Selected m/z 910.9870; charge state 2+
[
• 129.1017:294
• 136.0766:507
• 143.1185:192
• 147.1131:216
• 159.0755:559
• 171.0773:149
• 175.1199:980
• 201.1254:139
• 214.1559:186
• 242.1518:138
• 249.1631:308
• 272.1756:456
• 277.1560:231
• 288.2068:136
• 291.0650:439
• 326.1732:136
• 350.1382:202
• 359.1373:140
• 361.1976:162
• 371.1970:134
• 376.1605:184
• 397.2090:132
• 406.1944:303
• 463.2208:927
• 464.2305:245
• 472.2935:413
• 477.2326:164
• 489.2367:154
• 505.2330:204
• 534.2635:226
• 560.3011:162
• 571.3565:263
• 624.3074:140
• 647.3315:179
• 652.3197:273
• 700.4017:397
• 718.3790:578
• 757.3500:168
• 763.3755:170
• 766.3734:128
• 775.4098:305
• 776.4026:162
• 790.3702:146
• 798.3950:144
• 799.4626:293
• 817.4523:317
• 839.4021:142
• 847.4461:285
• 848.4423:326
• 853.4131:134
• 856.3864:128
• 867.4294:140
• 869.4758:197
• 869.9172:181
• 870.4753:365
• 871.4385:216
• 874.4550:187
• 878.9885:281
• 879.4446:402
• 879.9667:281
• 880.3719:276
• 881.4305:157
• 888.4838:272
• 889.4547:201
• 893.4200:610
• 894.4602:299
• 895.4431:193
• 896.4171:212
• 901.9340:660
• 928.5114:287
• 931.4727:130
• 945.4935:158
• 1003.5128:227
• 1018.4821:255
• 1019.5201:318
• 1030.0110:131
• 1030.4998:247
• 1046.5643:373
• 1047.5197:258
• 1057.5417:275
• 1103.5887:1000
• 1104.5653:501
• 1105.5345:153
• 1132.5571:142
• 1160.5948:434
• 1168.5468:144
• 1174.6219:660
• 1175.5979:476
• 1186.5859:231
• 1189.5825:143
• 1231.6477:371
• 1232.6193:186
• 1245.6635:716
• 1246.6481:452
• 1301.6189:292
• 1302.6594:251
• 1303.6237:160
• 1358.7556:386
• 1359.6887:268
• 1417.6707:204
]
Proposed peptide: IYE(+57.02)LAAGGTAVGTGLNTR, probability 80%; or (+57.02)-IYELAAGGTAVGTGLNTR, probability 10%
Positional isomers that this scan does not fully resolve.
Protein match: Fumarate hydratase, mitochondrial (FH, P07954)
Precursor neutral mass: 1819.959 Da
Annotated peaks (top candidate):
1103.59,b(11)+
175.12,y(1)+
463.22,b(3)+
1245.66,y(14)+
1174.62,y(13)+
718.38,b(6)+
136.08,imm(Y)
1160.59,b(12)+
1358.76,y(15)+
1046.56,y(11)+
870.48,y(9)-H2O+
817.45,y(8)+
249.16,a(2)+
775.41,b(7)+
888.48,y(9)+
277.16,b(2)+
647.33,b(5)+
371.20,int(E(+57.02)LA)

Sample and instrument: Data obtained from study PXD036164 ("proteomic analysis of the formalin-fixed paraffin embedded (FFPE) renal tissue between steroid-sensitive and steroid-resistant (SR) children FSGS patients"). Source species: Homo sapiens. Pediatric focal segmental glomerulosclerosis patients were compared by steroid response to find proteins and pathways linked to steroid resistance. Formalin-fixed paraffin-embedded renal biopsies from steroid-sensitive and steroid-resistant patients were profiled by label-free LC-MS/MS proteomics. Sample details: material: kidney biopsy, formalin-fixed paraffin-embedded; clinical group: focal segmental glomerulosclerosis (children). The protein sample was treated with trypsin for digestion. MS instrument: Q Exactive HF | fragmentation: HCD.